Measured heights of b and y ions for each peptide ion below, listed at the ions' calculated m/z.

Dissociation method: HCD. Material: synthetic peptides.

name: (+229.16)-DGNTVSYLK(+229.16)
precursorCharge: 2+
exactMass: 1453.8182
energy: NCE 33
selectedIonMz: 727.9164
mz: [345.197,376.276,402.219,489.360,516.262,617.309,652.423,716.378,739.455,803.410,838.524,939.571,966.473,1053.614,1079.557,1110.636]
i: [649,999,180,519,310,490,360,659,769,400,250,130,250,70,240,240]
assignment: ["b1+","y1+","b2+","y2+","b3+","b4+","y3+","b5+","y4+","b6+","y5+","y6+","b7+","y7+","b8+","y8+"]

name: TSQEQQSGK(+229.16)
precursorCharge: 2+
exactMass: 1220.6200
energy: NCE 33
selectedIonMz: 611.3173
mz: [189.087,317.146,324.698,376.276,388.727,433.297,446.188,453.248,517.277,520.329,574.247,648.388,702.305,776.446,905.489]
i: [50,80,20,130,30,549,180,20,40,999,90,579,40,310,240]
assignment: ["b2+","b3+","y4++","y1+","y5++","y2+","b4+","y6++","y7++","y3+","b5+","y4+","b6+","y5+","y6+"]

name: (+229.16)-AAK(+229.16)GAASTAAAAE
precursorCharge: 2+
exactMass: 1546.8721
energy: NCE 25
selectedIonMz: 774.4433
mz: [219.098,290.135,301.207,361.172,432.209,464.803,508.319,558.843,594.361,629.880,665.398,700.917,729.502,819.384,928.598]
i: [20,20,10,10,10,30,20,70,160,480,999,999,10,10,20]
assignment: ["y2+","y3+","b1+","y4+","y5+","b6++","b7++","b8++","b9++","b10++","b11++","b12++","b3+","y10+","b6+"]

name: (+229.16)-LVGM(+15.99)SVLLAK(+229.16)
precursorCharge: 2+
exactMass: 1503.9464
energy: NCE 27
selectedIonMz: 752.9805
mz: [343.254,376.276,442.323,447.313,499.344,560.397,581.857,646.380,673.481,733.412,772.549,832.480,859.581,945.564,1006.617,1058.648,1063.638,1129.685,1162.707]
i: [999,629,839,619,210,470,20,220,519,140,260,290,350,260,60,330,480,260,350]
assignment: ["b1+","y1+","b2+","y2+","b3+","y3+","y9++","b4+","y4+","b5+","y5+","b6+","y6+","b7+","y7+","b8+","y8+","b9+","y9+"]

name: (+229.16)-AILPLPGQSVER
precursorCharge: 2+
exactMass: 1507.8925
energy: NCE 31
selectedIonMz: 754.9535
mz: [175.119,301.207,386.701,403.230,414.291,490.262,527.375,548.311,624.428,675.342,737.512,772.395,885.479,982.532,1019.645,1095.616,1106.677,1205.745,1208.700,1334.788]
i: [298,467,13,13,765,13,999,13,39,26,428,260,39,791,26,246,13,13,117,52]
assignment: ["y1+","b1+","y7++","y3+","b2+","y4+","b3+","y10++","b4+","y6+","b5+","y7+","y8+","y9+","b8+","y10+","b9+","b10+","y11+","b11+"]

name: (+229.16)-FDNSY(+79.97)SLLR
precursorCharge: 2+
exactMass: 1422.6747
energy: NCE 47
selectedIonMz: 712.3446
mz: [175.119,288.203,377.239,401.287,488.319,492.266,606.308,693.341,731.349,818.381,932.424,936.370,1023.402]
i: [999,140,170,70,70,450,240,250,30,40,70,50,40]
assignment: ["y1+","y2+","b1+","y3+","y4+","b2+","b3+","b4+","y5+","y6+","y7+","b5+","b6+"]

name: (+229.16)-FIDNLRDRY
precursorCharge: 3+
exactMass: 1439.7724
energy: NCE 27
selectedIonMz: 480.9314
mz: [418.722,552.306,605.350,719.393]
i: [999,250,749,125]
assignment: ["y6++","b7++","b3+","b4+"]

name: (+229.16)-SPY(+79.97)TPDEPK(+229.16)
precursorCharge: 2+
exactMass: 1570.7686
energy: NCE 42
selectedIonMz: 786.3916
mz: [317.202,376.276,414.255,473.328,602.371,657.285,717.398,758.332,814.451,915.498,970.412,1099.455,1255.581]
i: [759,240,20,999,250,60,50,40,290,60,90,30,40]
assignment: ["b1+","y1+","b2+","y2+","y3+","b3+","y4+","b4+","y5+","y6+","b6+","b7+","y8+"]

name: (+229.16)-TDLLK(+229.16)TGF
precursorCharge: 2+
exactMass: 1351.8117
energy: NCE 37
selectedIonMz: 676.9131
mz: [331.218,446.245,515.339,559.329,565.863,594.374,672.413,681.413,794.497,907.581,1022.608]
i: [150,999,390,460,200,230,569,509,280,589,270]
assignment: ["b1+","b2+","b5++","b3+","b6++","b7++","b4+","y4+","y5+","y6+","y7+"]